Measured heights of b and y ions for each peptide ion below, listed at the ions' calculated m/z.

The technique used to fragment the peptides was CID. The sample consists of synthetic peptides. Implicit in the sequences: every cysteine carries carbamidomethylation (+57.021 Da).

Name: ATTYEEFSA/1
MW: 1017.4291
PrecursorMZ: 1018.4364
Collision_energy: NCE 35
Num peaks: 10
437.203 2 b4
453.198 5 y4
566.246 8 b5
582.241 3 y5
695.288 33 b6
745.304 4 y6
842.357 100 b7
846.352 6 y7
929.389 92 b8
947.399 3 y8

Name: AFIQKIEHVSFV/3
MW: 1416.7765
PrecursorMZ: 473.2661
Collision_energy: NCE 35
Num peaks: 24
219.113 10 b2
265.155 3 y2
332.197 4 b3
351.221 1 b6++
352.187 2 y3
359.182 13 y6++
415.724 18 y7++
415.742 18 b7++
451.255 25 y4
460.255 3 b4
479.771 1 y8++
484.272 1 b8++
543.801 8 y9++
577.322 12 b10++
588.314 1 y5
588.350 1 b5
600.343 81 y10++
650.856 100 b11++
673.877 6 y11++
701.434 1 b6
717.357 2 y6
830.441 2 y7
830.477 2 b7
958.536 1 y8

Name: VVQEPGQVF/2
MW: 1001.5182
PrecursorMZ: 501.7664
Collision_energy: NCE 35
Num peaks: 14
166.086 19 y1
199.144 2 b2
265.155 15 y2
327.203 11 b3
393.213 1 y3
450.235 2 y4
456.245 74 b4
547.287 100 y5
553.298 2 b5
610.320 7 b6
676.330 14 y6
738.378 29 b7
804.389 1 y7
837.446 54 b8

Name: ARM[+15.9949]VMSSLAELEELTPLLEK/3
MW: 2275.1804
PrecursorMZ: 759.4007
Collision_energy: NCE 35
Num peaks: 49
228.146 1 b2
237.628 1 b4++
251.665 1 y4++
276.155 5 y2
300.192 1 y5++
303.149 1 b5++
375.181 3 b3
389.239 8 y3
390.181 2 b7++
407.258 2 y7++
474.249 2 b4
482.241 3 b9++
502.324 5 y4
536.300 3 y9++
546.762 12 b10++
599.376 100 y5
603.305 21 b11++
605.290 4 b5
657.364 7 y11++
667.826 19 b12++
692.322 5 b6
692.882 8 y12++
700.424 96 y6
732.347 58 b13++
749.424 5 y13++
788.889 61 b14++
792.940 1 y14++
813.508 26 y7
836.456 1 y15++
839.413 93 b15++
887.939 9 b16++
892.438 8 b8
942.551 19 y8
944.481 23 b17++
951.511 5 y17++
963.475 15 b9
1001.023 17 b18++
1025.028 5 y18++
1071.593 11 y9
1092.518 9 b10
1103.079 1 y19++
1184.677 3 y10
1205.602 4 b11
1313.720 1 y11
1334.644 1 b12
1384.757 1 y12
1463.687 1 b13
1576.771 1 b14
1677.819 1 b15

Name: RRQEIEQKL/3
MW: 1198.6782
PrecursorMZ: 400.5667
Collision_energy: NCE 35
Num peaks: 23
132.102 6 y1
157.108 1 b2++
221.138 2 b3++
259.153 1 y4++
260.197 3 y2
285.659 19 b4++
313.210 1 b2
315.695 1 y5++
342.201 10 b5++
388.255 20 y3
406.722 56 b6++
441.268 1 b3
444.245 1 y7++
470.752 88 b7++
517.298 3 y4
522.296 1 y8++
534.799 100 b8++
630.382 2 y5
683.395 1 b5
759.425 1 y6
812.437 1 b6
887.483 1 y7
940.496 1 b7

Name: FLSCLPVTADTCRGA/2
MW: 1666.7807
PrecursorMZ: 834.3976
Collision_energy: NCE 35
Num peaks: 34
261.160 1 b2
303.178 1 y3
348.192 1 b3
426.187 1 y8++
463.208 3 y4
475.722 1 y9++
508.222 5 b4
524.248 2 y10++
564.256 6 y5
580.790 2 y11++
621.307 14 b5
660.805 2 y12++
679.283 11 y6
704.321 16 y13++
718.359 1 b6
750.320 9 y7
760.863 3 y14++
761.363 6 b13++
789.874 3 b14++
817.428 10 b7
851.368 19 y8
918.475 2 b8
950.436 3 y9
989.512 3 b9
1047.489 100 y10
1104.539 2 b10
1160.573 8 y11
1205.587 1 b11
1320.604 2 y12
1365.618 1 b12
1407.635 5 y13
1520.720 1 y14
1521.719 1 b13
1578.740 1 b14

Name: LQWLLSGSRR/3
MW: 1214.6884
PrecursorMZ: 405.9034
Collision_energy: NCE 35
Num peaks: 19
166.114 1 y2++
175.119 1 y1
238.140 1 y4++
242.150 19 b2
281.656 1 y5++
338.198 3 y6++
394.741 10 y7++
418.252 1 y3
428.229 1 b3
475.274 1 y4
487.780 100 y8++
521.296 1 b9++
541.313 1 b4
551.809 14 y9++
562.306 1 y5
654.397 1 b5
675.390 1 y6
741.429 1 b6
798.451 1 b7

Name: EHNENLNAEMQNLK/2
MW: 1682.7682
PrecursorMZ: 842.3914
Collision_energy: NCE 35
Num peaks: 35
260.197 1 y2
267.109 2 b2
374.240 3 y3
381.152 2 b3
417.213 1 y7++
426.186 1 b7++
474.234 1 y8++
502.298 3 y4
510.194 2 b4
526.226 1 b9++
591.746 1 b10++
624.237 2 b5
633.339 12 y5
652.319 1 y11++
655.775 2 b11++
709.341 3 y12++
712.797 1 b12++
737.321 5 b6
762.381 8 y6
769.339 4 b13++
777.870 9 y13++
833.419 100 y7
851.364 1 b7
922.401 2 b8
947.461 17 y8
1051.444 4 b9
1060.546 8 y9
1174.589 8 y10
1182.484 2 b10
1303.631 6 y11
1310.543 2 b11
1417.674 14 y12
1424.586 2 b12
1537.670 2 b13
1554.733 1 y13

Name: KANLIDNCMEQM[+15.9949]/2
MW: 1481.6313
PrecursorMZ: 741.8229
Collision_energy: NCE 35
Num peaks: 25
294.112 23 y2
314.182 5 b3
328.192 1 b6++
385.214 1 b7++
423.154 11 y3
427.266 18 b4
465.229 1 b8++
530.749 1 b9++
540.350 100 b5
554.195 18 y4
595.271 11 b10++
655.377 47 b6
659.300 45 b11++
714.226 37 y5
769.420 20 b7
828.268 36 y6
929.451 15 b8
943.295 92 y7
1056.380 31 y8
1060.491 44 b9
1169.464 8 y9
1189.534 93 b10
1283.506 6 y10
1317.593 53 b11
1354.544 1 y11